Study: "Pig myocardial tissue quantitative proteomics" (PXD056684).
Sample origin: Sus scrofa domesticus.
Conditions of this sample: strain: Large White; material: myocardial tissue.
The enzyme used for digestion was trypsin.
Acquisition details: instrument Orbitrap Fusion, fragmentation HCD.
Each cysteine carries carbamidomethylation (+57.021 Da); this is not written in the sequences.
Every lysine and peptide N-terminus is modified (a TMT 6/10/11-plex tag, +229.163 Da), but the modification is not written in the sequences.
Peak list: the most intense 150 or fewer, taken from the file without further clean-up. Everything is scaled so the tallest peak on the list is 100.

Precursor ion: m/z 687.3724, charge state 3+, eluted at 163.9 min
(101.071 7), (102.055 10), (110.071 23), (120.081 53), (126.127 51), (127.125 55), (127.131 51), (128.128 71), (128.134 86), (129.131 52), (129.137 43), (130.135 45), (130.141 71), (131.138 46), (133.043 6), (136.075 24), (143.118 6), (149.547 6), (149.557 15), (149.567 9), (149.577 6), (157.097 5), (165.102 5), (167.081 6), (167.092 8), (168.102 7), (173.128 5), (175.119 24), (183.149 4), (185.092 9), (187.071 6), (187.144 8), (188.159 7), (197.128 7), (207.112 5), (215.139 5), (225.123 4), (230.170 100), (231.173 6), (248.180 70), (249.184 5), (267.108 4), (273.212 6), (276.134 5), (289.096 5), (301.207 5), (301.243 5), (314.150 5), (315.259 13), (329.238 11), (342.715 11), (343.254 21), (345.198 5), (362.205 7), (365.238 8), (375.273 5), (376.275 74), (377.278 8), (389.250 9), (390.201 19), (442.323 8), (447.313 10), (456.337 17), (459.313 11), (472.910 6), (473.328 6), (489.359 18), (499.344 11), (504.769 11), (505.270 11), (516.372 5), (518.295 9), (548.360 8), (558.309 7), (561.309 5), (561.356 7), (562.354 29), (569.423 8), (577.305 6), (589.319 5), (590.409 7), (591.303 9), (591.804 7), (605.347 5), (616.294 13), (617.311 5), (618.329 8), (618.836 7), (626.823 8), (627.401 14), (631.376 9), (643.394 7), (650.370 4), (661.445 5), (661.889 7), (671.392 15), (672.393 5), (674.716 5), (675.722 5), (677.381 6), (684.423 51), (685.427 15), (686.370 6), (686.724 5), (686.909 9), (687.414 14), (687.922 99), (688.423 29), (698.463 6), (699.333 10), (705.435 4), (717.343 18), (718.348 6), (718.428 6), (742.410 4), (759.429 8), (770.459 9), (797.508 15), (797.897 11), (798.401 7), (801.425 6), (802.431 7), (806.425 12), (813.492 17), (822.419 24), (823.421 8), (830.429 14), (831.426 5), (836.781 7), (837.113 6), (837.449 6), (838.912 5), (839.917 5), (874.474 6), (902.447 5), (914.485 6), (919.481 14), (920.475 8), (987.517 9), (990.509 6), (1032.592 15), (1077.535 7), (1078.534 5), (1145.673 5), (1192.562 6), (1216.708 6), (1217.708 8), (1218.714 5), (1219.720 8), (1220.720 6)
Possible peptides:
1. VLGQGLADSACQLETLR | 99%
Modifications: only the fixed ones
Formula: C84[13C]4H151N24[15N]O29S
Monoisotopic mass: 2059.0935 Da
Precursor mass error: +0.9 ppm
Intensity explained: 42%
Bonds covered: 14 of 16
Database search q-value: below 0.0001
Peak labels: 175.119 (y_1) | 389.250 (y_3) | 518.295 (y_4) | 631.376 (y_5) | 759.429 (y_6) | 990.509 (y_8) | 1077.535 (y_9) | 1192.562 (y_10) | 329.238 (b_1) | 442.323 (b_2) | 499.344 (b_3) | 627.401 (b_4) | 684.423 (b_5) | 797.508 (b_6) | 742.410 (y_6-NH3) | 902.447 (y_7-NH3) | 301.243 (a_1) | 101.071 (Imm-Q) | 102.055 (Imm-E) | 133.043 (Imm-C(cam)) | 230.170 (intact tag) | 126.127 (reporter) | 127.125 (reporter) | 127.131 (reporter) | 128.128 (reporter) | 128.134 (reporter) | 129.131 (reporter) | 129.137 (reporter) | 130.135 (reporter) | 130.141 (reporter) | 131.138 (reporter) | 231.173 (intact tag M+1) | 685.427 (b_5 M+1) | 1078.534 (y_9 M+1)